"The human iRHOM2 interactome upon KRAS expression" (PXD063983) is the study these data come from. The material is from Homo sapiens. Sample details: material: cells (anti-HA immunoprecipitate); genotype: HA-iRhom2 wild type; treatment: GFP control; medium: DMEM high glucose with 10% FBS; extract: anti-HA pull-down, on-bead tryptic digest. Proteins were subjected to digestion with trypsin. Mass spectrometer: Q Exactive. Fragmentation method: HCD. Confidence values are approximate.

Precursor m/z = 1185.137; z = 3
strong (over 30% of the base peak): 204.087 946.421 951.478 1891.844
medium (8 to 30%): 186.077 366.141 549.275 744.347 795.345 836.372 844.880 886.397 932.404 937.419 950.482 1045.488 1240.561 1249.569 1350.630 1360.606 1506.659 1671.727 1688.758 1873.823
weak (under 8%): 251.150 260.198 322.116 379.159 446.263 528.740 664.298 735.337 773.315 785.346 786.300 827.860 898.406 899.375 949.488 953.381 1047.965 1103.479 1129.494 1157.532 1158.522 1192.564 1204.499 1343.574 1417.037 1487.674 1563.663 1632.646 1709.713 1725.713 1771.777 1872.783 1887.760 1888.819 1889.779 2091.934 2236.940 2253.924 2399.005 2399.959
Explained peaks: {"HexNAc-H2O oxonium": 186.077, "HexNAc oxonium": 204.087, "LH internal": 251.150, "y2": 260.198, "b3-17": 322.116, "HexHexNAc oxonium": 366.141, "y4": 549.275, "y5": 664.298, "y12-18^2": 735.337, "y12^2": 744.347, "y6": 795.345, "Y0^2": 844.880, "y7": 932.404, "Y1^2": 946.421, "y8": 1045.488, "Y2^2": 1047.965, "y9": 1192.564, "y10": 1249.569, "y11": 1350.630, "y12": 1487.674, "Y0": 1688.758, "Y1": 1891.844}
Best hit: SN[Glycan:HexNAc2Hex9]HTGFLHMDC[Carbamidomethyl]EIK
Estimated probability: 0.90
Formula: C141H225N23O78S2; Matched intensity: 55%; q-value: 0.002; Species: Homo sapiens; Residues whose order the peaks leave open: S1-N2, C11-E12, I13-K14